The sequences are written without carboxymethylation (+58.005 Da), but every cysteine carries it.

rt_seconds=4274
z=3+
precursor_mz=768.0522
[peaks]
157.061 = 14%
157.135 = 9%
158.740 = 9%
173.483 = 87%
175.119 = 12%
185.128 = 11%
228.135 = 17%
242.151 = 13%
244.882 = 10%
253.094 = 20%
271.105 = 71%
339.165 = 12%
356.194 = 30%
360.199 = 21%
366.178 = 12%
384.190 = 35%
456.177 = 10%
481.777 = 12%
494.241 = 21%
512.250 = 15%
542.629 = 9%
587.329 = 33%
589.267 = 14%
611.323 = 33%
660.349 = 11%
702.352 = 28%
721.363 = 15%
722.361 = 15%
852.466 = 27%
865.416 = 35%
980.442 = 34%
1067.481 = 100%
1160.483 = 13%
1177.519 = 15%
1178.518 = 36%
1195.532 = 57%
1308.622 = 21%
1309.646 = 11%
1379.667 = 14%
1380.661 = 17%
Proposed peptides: {"[Formyl]-QNLQVQLAAIQSDYDNLNAR": 0.90}
PTMs: formylation on the N-terminus
Chemical formula: C97H156N30O35
Mass error: -0.1 ppm
Bond coverage: 16 of 19
Residues the ladder does not order: Q6-L7, N16-L17, N18-A19
Annotation: 157.061 b1, 157.135 internal LA-CO, 175.119 y1, 185.128 internal LA, 228.135 internal NL, 242.151 internal LQ, 253.094 b2-H2O, 271.105 b2, 356.194 a3, 360.199 y3, 366.178 b3-H2O, 384.190 b3, 494.241 b4-H2O, 512.250 b4, 587.329 y5, 589.267 y10-H2O++, 611.323 b5, 702.352 y6, 721.363 b6-H2O, 852.466 b7, 865.416 y7, 980.442 y8, 1067.481 y9, 1177.519 y10-H2O, 1178.518 y10-NH3, 1195.532 y10, 1308.622 y11, 1379.667 y12, 1380.661 y12 iso1

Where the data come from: The material is from Mytilus edulis. Digestion was done with trypsin. The experiment used Orbitrap Fusion as its mass spectrometer.